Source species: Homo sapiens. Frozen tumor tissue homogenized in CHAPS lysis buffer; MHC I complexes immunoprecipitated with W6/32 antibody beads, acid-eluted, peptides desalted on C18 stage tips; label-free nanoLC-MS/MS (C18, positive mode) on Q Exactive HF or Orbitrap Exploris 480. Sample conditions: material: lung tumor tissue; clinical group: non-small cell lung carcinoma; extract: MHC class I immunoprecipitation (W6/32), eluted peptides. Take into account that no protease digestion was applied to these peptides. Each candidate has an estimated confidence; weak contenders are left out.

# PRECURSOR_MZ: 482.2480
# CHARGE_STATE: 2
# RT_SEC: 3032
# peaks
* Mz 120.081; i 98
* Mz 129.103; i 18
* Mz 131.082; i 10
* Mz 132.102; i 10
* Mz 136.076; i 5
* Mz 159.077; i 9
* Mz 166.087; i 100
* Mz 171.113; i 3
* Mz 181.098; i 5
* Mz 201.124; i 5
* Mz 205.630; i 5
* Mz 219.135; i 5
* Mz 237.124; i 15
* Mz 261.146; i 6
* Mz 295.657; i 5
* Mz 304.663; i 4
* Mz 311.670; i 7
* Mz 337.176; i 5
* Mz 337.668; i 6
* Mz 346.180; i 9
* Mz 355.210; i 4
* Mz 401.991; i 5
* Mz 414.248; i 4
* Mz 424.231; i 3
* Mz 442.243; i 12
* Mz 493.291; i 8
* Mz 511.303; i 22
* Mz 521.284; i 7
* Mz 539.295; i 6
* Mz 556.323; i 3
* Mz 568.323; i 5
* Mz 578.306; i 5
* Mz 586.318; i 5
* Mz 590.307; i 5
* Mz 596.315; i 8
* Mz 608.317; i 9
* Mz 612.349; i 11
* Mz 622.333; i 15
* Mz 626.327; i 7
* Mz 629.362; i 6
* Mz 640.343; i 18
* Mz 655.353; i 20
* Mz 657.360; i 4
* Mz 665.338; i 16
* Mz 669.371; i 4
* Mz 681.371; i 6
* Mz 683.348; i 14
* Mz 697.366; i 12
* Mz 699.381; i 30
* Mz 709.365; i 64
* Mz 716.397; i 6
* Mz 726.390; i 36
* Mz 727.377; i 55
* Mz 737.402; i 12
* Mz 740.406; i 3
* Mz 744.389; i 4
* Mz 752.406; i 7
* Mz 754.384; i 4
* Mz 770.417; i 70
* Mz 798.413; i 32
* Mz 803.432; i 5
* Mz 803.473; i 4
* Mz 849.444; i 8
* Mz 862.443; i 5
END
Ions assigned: y1 +F (166.087); y2 +A (237.124); y8 (862.443); b6 (640.343); b7 +S (727.377); b8 +A (798.413); b2-H2O (181.098); b6-H2O (622.333); b6-H2O(2+) (311.670); b7-H2O (709.365); a2 (171.113); a6 (612.349); a7 (699.381); a8 (770.417); int SA-CO (131.082); int SA (159.077); int GIRD (442.243); int PGIRD (539.295); int PGIRDS (626.327); imm. F (120.081)
Candidate: TPGIRDSAF
Conf.: very likely
Elemental formula: C42H66N12O14; Calculated mass: 962.4821 Da; Backbone bonds with an ion: 4 of 8; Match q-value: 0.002; Measured neutral mass: 962.481 Da; Stretches of unproven order: P2-D6